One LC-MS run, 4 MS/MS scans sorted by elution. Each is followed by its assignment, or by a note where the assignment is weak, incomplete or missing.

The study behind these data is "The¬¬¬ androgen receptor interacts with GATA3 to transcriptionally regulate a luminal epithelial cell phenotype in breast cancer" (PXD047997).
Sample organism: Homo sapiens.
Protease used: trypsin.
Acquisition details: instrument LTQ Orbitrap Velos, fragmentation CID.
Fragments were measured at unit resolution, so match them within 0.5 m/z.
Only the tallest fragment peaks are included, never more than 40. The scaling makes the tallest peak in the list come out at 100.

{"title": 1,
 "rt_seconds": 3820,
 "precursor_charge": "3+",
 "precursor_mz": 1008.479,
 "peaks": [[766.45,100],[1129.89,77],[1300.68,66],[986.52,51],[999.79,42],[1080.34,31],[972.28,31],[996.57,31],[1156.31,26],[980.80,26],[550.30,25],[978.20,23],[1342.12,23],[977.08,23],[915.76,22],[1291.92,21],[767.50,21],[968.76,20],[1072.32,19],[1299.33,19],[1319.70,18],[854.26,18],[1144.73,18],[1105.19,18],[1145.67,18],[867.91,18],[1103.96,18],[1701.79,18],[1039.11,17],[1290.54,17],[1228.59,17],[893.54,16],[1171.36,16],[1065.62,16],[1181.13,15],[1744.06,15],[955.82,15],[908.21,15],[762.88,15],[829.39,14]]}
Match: DILSEASTM[Oxidation]QLLQQQQQEAVSEGSSSGR
Confidence: 60%
Annotated peaks: 550.30 (y6), 766.45 (y8), 1065.62 (y11), 1103.96 (y20^2+), 915.76 (b16^2+), 1080.34 (b19^2+), 1129.89 (b20^2+), 1228.59 (b22-H2O^2+), 1300.68 (b24-H2O^2+ or b12-H2O), 767.50 (y8 iso1)

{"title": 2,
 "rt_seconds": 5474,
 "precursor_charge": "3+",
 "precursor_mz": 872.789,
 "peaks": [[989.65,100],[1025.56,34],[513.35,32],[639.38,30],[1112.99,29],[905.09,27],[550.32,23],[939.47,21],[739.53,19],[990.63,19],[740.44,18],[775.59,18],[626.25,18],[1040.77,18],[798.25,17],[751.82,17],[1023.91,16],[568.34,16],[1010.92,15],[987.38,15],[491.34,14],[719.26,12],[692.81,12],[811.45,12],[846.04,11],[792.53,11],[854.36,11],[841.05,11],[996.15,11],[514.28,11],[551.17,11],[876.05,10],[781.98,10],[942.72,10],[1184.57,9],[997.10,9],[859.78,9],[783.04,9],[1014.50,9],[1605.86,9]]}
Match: [Gln->pyro-Glu]-QLETLAPSLQDPSQDSLAIIPSGPR
Confidence: 90%
Modifications: cyclisation to pyroglutamate on the N-terminus; Explained intensity: 42%; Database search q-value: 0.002; From protein: Mitogen-activated protein kinase-binding protein 1 (MAPKBP1, O60336); Protein's organism: Homo sapiens; Residues whose order the peaks leave open: Q1-L5, P7-L9, Q10-A18, P21-R25
Annotated peaks: 513.35 (y5), 739.53 (y7), 841.05 (y16^2+), 989.65 (y19^2+), 568.34 (b5), 639.38 (b6), 939.47 (b18^2+), 996.15 (b19^2+), 792.53 (y8-H2O), 550.32 (b5-H2O), 514.28 (y5 iso1), 551.17 (b5-H2O iso1)

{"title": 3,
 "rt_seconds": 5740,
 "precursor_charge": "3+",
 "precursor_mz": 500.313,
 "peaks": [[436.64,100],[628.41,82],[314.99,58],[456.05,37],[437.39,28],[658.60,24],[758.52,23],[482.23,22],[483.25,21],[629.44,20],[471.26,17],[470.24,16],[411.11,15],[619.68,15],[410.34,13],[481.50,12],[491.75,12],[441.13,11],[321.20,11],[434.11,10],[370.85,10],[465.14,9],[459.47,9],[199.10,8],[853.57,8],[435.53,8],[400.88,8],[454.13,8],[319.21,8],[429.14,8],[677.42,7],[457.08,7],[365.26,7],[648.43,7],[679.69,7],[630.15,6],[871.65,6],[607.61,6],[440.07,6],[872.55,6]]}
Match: ALLLFSIIPVDGLK
Confidence: 90%
Modifications: none; Explained intensity: 49%; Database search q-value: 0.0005; From protein: Androgen receptor (AR, P10275); Protein's organism: Homo sapiens; Residues whose order the peaks leave open: A1-L4, S6-I7, P9-K14
Annotated peaks: 628.41 (y6), 314.99 (y6^2+), 471.26 (y9^2+), 411.11 (b4), 758.52 (b7), 871.65 (b8), 436.64 (b8^2+), 370.85 (b7-H2O^2+), 853.57 (b8-H2O), 629.44 (y6 iso1)

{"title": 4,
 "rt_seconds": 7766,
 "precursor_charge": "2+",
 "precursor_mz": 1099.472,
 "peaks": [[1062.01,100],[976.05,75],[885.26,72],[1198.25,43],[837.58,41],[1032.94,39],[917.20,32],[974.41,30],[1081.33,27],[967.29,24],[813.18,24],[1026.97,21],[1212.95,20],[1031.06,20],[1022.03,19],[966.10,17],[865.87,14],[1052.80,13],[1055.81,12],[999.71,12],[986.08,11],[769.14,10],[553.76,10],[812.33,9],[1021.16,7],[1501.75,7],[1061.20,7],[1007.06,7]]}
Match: unassigned